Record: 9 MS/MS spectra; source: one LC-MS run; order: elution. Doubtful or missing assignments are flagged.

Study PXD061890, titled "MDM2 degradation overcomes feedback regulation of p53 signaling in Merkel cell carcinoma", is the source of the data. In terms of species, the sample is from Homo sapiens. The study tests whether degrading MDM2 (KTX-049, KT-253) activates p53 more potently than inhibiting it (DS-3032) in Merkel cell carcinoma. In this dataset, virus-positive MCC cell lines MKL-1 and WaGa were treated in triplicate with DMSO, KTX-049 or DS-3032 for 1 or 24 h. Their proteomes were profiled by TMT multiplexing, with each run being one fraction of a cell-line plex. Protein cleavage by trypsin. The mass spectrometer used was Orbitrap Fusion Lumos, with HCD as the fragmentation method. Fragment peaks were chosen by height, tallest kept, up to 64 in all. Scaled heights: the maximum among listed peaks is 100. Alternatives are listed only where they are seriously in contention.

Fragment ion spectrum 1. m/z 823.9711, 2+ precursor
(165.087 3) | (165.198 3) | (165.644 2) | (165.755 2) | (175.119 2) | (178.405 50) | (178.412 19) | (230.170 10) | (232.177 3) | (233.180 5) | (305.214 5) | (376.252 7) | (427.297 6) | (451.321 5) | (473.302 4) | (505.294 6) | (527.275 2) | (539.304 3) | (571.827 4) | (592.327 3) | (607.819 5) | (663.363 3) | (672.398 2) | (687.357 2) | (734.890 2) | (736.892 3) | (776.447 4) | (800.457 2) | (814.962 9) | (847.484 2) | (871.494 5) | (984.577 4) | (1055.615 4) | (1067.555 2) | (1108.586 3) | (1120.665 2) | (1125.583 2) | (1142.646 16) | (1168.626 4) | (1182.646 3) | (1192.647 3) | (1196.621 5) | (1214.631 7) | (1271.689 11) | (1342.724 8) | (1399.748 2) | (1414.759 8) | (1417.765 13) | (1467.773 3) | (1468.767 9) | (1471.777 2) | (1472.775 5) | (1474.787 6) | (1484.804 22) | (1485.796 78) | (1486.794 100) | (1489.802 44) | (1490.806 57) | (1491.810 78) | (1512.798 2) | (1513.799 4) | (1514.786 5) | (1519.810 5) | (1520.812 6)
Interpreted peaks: no ion series assigned
Proposed peptide: unknown

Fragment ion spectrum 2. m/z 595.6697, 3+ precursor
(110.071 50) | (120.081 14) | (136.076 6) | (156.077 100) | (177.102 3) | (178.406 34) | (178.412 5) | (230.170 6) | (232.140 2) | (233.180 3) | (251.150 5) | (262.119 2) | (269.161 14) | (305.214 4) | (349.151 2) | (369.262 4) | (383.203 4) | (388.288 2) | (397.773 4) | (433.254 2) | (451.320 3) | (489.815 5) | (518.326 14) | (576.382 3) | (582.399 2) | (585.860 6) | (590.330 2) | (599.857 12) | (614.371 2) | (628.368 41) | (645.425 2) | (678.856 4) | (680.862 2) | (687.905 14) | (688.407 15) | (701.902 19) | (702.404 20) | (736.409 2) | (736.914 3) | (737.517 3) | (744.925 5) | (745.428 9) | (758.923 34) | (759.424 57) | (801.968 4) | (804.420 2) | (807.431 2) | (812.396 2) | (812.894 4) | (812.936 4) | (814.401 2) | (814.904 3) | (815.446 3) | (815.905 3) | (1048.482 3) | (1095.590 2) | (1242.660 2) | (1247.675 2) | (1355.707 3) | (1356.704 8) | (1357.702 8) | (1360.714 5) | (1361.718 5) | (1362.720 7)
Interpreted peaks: 156.077: y1, 269.161: y2, 383.203: y3, 1048.482: y10, 737.517: b1, 369.262: b1^2+, 397.773: b2^2+, 489.815: b4^2+, 518.326: b5^2+, 599.857: b6^2+, 628.368: b7^2+, 701.902: b8^2+, 758.923: b9^2+, 251.150: y2-H2O, 262.119: FN internal, 110.071: imm. H, 120.081: imm. F, 136.076: imm. Y, 305.214: cleaved tag, 702.404: b8^2+ iso1, 759.424: b9^2+ iso1
Proposed peptide: [+304.2071]-K[+304.2071]GPSGYGFNLH
Probability: 0.99
Elemental formula: C70[13C]14H127N17[15N]4O21
Precursor error: +0.3 ppm
Bond coverage: 9 of 10
Species: Homo sapiens
Cleavage: one end was not made by the enzyme

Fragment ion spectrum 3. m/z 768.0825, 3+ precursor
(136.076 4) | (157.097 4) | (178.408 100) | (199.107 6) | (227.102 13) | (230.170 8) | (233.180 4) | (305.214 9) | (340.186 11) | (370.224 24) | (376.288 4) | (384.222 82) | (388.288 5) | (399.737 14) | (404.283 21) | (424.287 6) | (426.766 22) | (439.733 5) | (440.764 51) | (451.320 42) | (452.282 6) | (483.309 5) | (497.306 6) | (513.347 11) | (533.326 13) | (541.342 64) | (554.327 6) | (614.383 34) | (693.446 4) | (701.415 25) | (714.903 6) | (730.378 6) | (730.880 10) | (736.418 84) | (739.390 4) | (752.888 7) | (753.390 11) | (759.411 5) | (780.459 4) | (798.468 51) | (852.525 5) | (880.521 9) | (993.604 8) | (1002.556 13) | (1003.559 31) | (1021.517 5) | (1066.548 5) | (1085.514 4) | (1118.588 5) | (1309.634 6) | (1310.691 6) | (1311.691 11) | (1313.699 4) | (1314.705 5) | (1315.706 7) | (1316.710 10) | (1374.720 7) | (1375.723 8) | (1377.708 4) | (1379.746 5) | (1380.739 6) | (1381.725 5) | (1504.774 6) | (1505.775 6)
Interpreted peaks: 451.320: y1, 614.383: y2, 701.415: y3, 798.468: y4, 399.737: y4^2+, 1066.548: y7, 1309.634: y9, 404.283: b1, 541.342: b2, 384.222: b4^2+, 880.521: b5, 440.764: b5^2+, 993.604: b6, 497.306: b6^2+, 554.327: b7^2+, 1504.774: b11, 752.888: b11^2+, 780.459: y4-H2O, 1315.706: b9-H2O, 376.288: a1, 513.347: a2, 852.525: a5, 199.107: PE-CO internal, 227.102: PE internal, 340.186: PEI internal, 136.076: imm. Y, 305.214: cleaved tag, 753.390: b11^2+ iso1, 1316.710: b9-H2O iso1, 1505.775: b11 iso1
Proposed peptide: [+304.2071]-VHPEIINEN[-17.0265]GNPSYK[+304.2071]
Probability: 0.40
Alternative assignments: [+304.2071]-VHPEIINENGN[-17.0265]PSYK[+304.2071] (0.30)

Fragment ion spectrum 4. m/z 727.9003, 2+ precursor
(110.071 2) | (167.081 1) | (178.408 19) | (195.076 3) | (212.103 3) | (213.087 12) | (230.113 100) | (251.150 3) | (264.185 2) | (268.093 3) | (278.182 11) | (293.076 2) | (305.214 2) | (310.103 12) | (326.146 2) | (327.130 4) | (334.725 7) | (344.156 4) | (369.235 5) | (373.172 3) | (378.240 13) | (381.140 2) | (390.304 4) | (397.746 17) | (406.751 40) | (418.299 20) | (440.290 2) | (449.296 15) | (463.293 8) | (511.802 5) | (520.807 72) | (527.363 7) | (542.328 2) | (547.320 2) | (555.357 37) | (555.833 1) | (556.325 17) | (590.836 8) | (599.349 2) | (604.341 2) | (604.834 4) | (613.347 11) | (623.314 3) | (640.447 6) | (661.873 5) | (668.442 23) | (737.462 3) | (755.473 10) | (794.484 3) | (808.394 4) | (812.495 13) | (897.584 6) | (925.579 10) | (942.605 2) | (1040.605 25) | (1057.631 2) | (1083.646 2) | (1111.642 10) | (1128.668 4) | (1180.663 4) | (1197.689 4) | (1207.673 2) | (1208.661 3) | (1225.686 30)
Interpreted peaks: 230.113: y2, 344.156: y3, 418.299: b1, 555.357: b2, 668.442: b3, 755.473: b4, 812.495: b5, 406.751: b5^2+, 925.579: b6, 463.293: b6^2+, 1040.605: b7, 520.807: b7^2+, 1111.642: b8, 556.325: b8^2+, 1225.686: b9, 613.347: b9^2+, 661.873: b10^2+, 212.103: y2-H2O, 213.087: y2-NH3, 326.146: y3-H2O, 327.130: y3-NH3, 737.462: b4-H2O, 794.484: b5-H2O, 397.746: b5-H2O^2+, 511.802: b7-H2O^2+, 547.320: b8-H2O^2+, 1207.673: b9-H2O, 1208.661: b9-NH3, 604.341: b9-H2O^2+, 604.834: b9-NH3^2+, 390.304: a1, 527.363: a2, 640.447: a3, 897.584: a6, 1083.646: a8, 1197.689: a9, 251.150: HL internal, 373.172: SGID internal, 110.071: imm. H, 305.214: cleaved tag
Proposed peptide: [+304.2071]-LHLSGIDANPN
Probability: 0.99
Elemental formula: C57[13C]7H104N16[15N]2O20
Precursor error: +0.7 ppm
Bond coverage: 10 of 10
Species: Homo sapiens
Cleavage: one end was not made by the enzyme

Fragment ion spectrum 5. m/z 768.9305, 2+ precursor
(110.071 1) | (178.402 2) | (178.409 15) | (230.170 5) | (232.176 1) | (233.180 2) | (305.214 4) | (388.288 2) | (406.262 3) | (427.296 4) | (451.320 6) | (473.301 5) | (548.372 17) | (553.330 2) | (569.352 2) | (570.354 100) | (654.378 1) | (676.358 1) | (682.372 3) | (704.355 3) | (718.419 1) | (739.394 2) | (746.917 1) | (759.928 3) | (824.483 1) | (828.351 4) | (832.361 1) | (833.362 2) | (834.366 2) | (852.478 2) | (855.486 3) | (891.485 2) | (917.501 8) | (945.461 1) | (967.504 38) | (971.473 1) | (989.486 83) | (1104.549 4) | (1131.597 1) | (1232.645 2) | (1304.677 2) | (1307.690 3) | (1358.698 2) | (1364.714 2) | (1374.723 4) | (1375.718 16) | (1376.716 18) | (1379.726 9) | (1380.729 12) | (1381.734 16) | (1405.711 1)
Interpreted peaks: 451.320: y1, 548.372: y2, 855.486: y5, 1131.597: y7, 406.262: b1, 553.330: b2, 682.372: b3, 739.394: b4, 852.478: b5, 989.486: b6, 967.504: y6-NH3, 971.473: b6-H2O, 654.378: a3, 824.483: a5, 759.928: precursor-H2O^2+, 305.214: cleaved tag
Proposed peptide: [+304.2071]-TFEGIDPK[+304.2071] with a sodium ion in place of a proton (+21.982 Da) (unlocalised)
Probability: 0.90
Species: Homo sapiens

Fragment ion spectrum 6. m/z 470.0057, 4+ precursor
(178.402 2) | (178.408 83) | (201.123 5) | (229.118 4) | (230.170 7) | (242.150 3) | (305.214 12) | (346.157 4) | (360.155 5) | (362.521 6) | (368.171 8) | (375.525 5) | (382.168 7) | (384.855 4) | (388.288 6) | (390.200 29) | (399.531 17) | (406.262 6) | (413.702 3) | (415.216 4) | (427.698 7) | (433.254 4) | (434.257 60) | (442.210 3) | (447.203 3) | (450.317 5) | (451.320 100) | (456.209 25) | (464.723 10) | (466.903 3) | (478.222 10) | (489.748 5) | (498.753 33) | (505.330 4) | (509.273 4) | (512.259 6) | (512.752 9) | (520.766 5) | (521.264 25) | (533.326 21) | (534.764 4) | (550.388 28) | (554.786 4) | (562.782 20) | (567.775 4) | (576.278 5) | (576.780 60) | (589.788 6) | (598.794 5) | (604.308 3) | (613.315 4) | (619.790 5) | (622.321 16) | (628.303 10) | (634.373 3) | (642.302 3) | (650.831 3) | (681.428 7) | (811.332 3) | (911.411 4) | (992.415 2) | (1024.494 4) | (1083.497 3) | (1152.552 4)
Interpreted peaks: 451.320: y1, 550.388: y2, 681.428: y3, 622.321: y8^2+, 434.257: b1, 533.326: b2, 634.373: b3, 613.315: y8-H2O^2+, 406.262: a1, 505.330: a2, 305.214: cleaved tag
Proposed peptide: [+304.2071]-EVTPEGLQMVK[+304.2071] with a calcium ion in place of two protons (+37.947 Da) (unlocalised)
Probability: 0.90
Species: Homo sapiens

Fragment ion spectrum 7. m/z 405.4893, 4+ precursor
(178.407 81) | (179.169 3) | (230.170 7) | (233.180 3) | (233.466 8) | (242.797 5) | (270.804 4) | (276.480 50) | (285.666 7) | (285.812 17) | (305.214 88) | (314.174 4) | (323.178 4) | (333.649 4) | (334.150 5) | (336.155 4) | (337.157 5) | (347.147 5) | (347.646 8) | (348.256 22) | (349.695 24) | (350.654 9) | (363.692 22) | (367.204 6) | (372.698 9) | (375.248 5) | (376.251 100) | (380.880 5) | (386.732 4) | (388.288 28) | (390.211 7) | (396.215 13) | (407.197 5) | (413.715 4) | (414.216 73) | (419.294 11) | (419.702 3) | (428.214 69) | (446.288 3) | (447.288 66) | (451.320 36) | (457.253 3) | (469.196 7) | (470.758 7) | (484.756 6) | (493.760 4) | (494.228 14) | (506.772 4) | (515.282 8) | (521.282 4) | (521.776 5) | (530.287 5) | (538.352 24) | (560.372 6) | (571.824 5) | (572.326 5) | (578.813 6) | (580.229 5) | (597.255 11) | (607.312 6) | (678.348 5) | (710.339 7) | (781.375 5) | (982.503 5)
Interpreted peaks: 451.320: y1, 538.352: y2, 530.287: y6^2+, 376.251: b1, 447.288: b2, 560.372: b3, 457.253: y5-H2O^2+, 521.282: y6-H2O^2+, 521.776: y6-NH3^2+, 348.256: a1, 419.294: a2, 305.214: cleaved tag
Proposed peptide: [+304.2071]-AALQELLSK[+304.2071] plus a calcium ion in place of two protons (+37.947 Da), site not determined
Probability: 0.90
Species: Homo sapiens

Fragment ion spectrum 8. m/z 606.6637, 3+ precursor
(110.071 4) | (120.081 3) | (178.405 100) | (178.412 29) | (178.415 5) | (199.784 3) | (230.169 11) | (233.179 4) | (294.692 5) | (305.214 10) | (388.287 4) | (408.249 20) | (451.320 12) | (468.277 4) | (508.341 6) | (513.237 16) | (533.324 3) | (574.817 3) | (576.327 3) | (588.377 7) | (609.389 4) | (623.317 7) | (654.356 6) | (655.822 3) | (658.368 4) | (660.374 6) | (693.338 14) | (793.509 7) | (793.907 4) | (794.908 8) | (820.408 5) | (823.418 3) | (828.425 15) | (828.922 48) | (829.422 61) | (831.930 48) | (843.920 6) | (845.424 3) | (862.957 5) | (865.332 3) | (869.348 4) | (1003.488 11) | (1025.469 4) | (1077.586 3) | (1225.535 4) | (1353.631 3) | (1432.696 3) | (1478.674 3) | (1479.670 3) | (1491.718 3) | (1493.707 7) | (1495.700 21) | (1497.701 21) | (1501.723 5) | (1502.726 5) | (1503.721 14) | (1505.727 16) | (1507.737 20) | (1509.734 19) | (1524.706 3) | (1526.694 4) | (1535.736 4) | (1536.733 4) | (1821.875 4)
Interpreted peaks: 451.320: y1, 508.341: y2, 609.389: y3, 793.509: y5, 1077.586: y7, 468.277: b1, 1025.469: b5, 120.081: imm. F, 305.214: cleaved tag
Proposed peptide: [+304.2071]-YC[+57.0215]IFDLATGK[+304.2071] with a sodium ion in place of a proton (+21.982 Da) (unlocalised)
Probability: 0.40

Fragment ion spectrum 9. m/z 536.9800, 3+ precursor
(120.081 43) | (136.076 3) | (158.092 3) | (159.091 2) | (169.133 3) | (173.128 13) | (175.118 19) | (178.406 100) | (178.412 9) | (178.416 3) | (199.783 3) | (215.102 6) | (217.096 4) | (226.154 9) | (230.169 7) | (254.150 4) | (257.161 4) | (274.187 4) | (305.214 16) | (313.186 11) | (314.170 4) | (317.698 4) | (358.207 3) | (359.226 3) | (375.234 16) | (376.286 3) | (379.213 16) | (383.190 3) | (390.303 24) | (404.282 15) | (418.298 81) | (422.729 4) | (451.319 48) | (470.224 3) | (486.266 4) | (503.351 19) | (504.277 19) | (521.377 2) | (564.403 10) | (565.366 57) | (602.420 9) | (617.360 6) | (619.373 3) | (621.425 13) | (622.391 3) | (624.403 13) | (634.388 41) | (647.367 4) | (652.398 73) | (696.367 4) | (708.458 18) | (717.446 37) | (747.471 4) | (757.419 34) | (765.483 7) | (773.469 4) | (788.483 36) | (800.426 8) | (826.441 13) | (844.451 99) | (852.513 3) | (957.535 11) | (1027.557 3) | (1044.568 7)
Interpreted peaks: 175.118: y1, 274.187: y2, 375.234: y3, 504.277: y4, 617.360: y5, 757.419: y7, 379.213: y7^2+, 844.451: y8, 422.729: y8^2+, 957.535: y9, 1044.568: y10, 418.298: b1, 565.366: b2, 652.398: b3, 765.483: b4, 852.513: b5, 158.092: y1-NH3, 257.161: y2-NH3, 358.207: y3-NH3, 486.266: y4-H2O, 826.441: y8-H2O, 634.388: b3-H2O, 747.471: b4-H2O, 390.303: a1, 624.403: a3, 254.150: GT[-18.0106]L internal, 383.190: GT[-18.0106]LE internal, 120.081: imm. F, 305.214: cleaved tag
Proposed peptide: [+304.2071]-IFSLSGT[-18.0106]LETVR
Probability: 0.85
Elemental formula: C67[13C]7H122N16[15N]2O21
Precursor error: -1.6 ppm
Bond coverage: 10 of 11
Species: Homo sapiens